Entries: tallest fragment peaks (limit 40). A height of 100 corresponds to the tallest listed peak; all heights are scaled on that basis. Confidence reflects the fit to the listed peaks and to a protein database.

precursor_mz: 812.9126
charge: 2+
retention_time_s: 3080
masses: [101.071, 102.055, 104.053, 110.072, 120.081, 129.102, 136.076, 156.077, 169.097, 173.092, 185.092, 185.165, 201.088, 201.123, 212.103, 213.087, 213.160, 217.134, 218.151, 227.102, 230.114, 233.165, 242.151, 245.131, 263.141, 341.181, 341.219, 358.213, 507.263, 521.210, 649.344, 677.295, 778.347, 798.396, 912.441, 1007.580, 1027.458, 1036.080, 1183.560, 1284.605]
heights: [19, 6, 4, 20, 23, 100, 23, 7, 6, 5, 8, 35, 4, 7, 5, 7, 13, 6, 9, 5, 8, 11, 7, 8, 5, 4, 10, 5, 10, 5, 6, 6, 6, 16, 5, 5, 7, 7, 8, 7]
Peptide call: VIQTGVDNPGHPFIM (near certain, 99%)
PTMs: none
Mass error: +1.7 ppm
Share of listed intensity explained: 44%
Cleavages seen: 8 of 14
Protein match: creatine kinase (C7ASM1)
Location: 56-70
What each peak is: 101.071: Imm-Q | 104.053: Imm-M | 110.072: Imm-H | 120.081: Imm-F | 185.165: a2 | 213.160: b2 | 245.131: y2-H2O | 263.141: y2 | 341.219: b3 | 358.213: internal PFI | 507.263: y4 | 649.344: internal PGHPFI | 798.396: y7 | 912.441: y8 | 1027.458: y9 | 1183.560: y11 | 1284.605: y12

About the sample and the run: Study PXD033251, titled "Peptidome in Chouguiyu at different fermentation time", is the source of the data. Sample from Siniperca chuatsi. Sample preparation did not include digestion with a protease. Spectra were acquired by HCD fragmentation; the instrument was Q Exactive HF.